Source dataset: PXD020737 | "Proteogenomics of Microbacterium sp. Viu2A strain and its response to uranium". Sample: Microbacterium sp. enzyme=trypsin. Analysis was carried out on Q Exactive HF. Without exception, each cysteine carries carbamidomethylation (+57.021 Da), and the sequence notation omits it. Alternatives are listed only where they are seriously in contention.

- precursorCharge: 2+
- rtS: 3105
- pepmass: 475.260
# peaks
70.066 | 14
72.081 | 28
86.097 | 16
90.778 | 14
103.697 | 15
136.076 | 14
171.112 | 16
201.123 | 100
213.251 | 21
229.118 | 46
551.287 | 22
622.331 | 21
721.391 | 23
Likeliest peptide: DIVAYAAAR
Match probability: 45%
Not ruled out: DLVAYAAAR 45%
Fragment annotation, assuming the first: y_5 551.287, y_6 622.331, y_7 721.391, b_2 229.118, a_2 201.123, int(VA) 171.112, V immonium 72.081, L/I immonium 86.097, Y immonium 136.076